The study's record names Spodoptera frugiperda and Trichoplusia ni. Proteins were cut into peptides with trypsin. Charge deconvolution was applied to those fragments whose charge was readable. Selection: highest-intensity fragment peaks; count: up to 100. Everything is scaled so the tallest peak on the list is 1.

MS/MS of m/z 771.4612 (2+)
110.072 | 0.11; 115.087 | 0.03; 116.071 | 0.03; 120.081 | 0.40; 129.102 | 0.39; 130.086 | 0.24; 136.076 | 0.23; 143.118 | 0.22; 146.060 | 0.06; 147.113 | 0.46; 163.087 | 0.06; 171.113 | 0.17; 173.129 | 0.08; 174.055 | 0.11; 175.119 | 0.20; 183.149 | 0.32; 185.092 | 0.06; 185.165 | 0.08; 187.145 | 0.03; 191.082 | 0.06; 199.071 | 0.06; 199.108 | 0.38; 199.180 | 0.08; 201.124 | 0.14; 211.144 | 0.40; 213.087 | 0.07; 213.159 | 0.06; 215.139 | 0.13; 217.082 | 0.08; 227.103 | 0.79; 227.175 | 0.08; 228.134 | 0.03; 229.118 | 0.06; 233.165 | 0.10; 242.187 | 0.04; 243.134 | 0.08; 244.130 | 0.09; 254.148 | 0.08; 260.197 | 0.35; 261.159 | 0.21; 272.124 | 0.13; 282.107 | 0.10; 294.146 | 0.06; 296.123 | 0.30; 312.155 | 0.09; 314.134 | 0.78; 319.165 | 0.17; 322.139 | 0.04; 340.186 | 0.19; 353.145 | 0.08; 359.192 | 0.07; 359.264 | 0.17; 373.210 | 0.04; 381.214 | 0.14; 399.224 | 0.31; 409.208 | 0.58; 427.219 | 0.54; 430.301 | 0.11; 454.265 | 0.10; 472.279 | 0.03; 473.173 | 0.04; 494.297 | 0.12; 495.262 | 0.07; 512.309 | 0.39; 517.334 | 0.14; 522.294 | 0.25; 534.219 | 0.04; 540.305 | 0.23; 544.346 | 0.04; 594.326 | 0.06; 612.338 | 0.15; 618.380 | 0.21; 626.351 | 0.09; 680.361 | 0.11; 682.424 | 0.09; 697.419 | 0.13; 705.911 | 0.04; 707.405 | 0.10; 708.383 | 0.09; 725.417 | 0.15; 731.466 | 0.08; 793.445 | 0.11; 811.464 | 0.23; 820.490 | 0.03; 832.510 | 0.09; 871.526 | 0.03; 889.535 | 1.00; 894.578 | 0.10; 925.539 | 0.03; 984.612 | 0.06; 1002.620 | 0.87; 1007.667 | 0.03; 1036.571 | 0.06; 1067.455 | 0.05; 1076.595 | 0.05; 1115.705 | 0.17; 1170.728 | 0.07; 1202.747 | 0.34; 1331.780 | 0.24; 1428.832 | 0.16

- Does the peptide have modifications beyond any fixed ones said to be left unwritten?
  No modifications to list.

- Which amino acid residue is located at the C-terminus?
  K (lysine).

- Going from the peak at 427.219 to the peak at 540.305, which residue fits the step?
  Observed 113.086, residue mass 113.084, matched to leucine or isoleucine (L/I).

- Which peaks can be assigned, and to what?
  147.113 [y1+], 260.197 [y2+], 359.264 [y3+], 430.301 [y4+], 517.334 [y5+], 618.380 [y6+], 731.466 [y7+], 832.510 [y8+], 889.535 [y9+], 1002.620 [y10+], 1115.705 [y11+], 1331.780 [y13+], 1428.832 [y14+], 211.144 [b2+], 340.186 [b3+], 427.219 [b4+], 540.305 [b5+], 811.464 [b8+], 129.102 [y1-H2O+], 130.086 [y1-NH3+], 242.187 [y2-H2O+], 871.526 [y9-H2O+], 984.612 [y10-H2O+], 705.911 [y14-H2O++], 409.208 [b4-H2O+], 522.294 [b5-H2O+], 793.445 [b8-H2O+], 183.149 [a2+], 399.224 [a4+], 512.309 [a5+], 143.118 [int LG-CO], 171.113 [int LG], 173.129 [int SI-CO], 185.165 [int VL-CO], 187.145 [int TI-CO], 199.071 [int ES-H2O], 199.108 [int PE-CO], 199.180 [int IL-CO], 201.124 [int SI], 213.159 [int VL], 215.139 [int TI], 217.082 [int ES], 227.103 [int PE], 227.175 [int IL], 296.123 [int PES-H2O], 314.134 [int PES], 359.192 [int TSAV], 373.210 [int GTIT]

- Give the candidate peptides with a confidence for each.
  IPESILGTITSAVLK
Conf.: firm

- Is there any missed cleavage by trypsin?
  Missed sites: 0.

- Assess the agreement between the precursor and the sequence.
  The calculated m/z equals 771.4611; accordingly, the error equals +0.2 ppm.

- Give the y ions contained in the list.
  y1, y2, y3, y4, y5, y6, y7, y8, y9, y10, y11, y13 and y14.

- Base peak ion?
  That peak, m/z 889.535, is y9+: the last 9 residues (GTITSAVLK), charge 1+.